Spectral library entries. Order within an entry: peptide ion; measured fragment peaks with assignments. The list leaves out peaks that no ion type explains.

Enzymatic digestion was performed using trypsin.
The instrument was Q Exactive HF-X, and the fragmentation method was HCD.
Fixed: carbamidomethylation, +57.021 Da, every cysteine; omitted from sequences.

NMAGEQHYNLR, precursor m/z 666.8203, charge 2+
101.073 9 imm(Q)
102.056 5 imm(E)
104.055 13 imm(M)
110.073 9 imm(H)
129.068 5 internal AG
136.077 6 imm(Y)
175.122 26 y1
187.075 6 internal GE
218.099 83 a2
229.068 12 b2-NH3
246.094 96 b2
288.208 11 y2
300.102 11 b3-NH3
317.133 39 b3
351.694 5 y5²⁺
374.153 10 b4
386.175 5 internal AGEQ
402.252 26 y3
407.214 8 y6-NH3²⁺
471.238 6 y7-H2O²⁺
500.244 5 y8-NH3²⁺
503.198 9 b5
508.756 36 y8²⁺
535.270 5 y9-H2O²⁺
535.762 11 y9-NH3²⁺
544.276 81 y9²⁺
565.319 47 y4
609.799 31 y10²⁺
657.814 15 p-H2O²⁺
658.307 42 p-NH3²⁺
702.378 50 y5
768.317 8 b7
830.439 42 y6
931.392 5 b8
959.482 20 y7
999.478 9 y8-NH3
1016.506 90 y8
1070.509 7 y9-NH3
1087.544 100 y9
Chance of being right: 0.99

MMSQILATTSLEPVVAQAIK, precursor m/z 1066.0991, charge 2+
101.073 9 imm(Q)
129.104 11 y1-H2O
147.115 12 y1
216.101 25 internal SQ
235.096 16 a2
260.200 9 y2
263.092 34 b2
329.186 25 internal SQI
331.239 12 y3
347.143 21 internal MSQ
350.125 9 b3
442.273 14 y4-NH3
459.298 17 y4
478.186 41 b4
495.303 18 internal PVVAQ
513.313 8 y5-NH3
530.338 41 y5
563.276 24 a5
566.340 13 internal PVVAQA
574.248 10 b5-NH3
591.270 55 b5
629.411 19 y6
704.358 21 b6
775.394 24 b7
825.532 100 y8
858.426 12 b8-H2O
876.448 10 b8
954.576 52 y9
1154.693 60 y11
1255.745 72 y12
1356.792 86 y13
1409.808 8 y14-H2O
1427.829 83 y14
1540.916 59 y15
1654.011 12 y16
Chance of being right: 0.99

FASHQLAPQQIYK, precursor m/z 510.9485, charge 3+
101.072 8 imm(Q)
110.073 14 imm(H)
120.083 100 imm(F)
129.104 67 y1-H2O
130.088 29 y1-NH3
136.078 20 imm(Y)
147.115 56 y1
191.121 17 a2
219.116 9 b2
286.140 8 b5²⁺
310.181 11 y2
388.723 27 y6²⁺
551.324 8 y4
571.270 16 b5
684.359 16 b6
755.395 8 b7
776.441 58 y6
Chance of being right: 0.99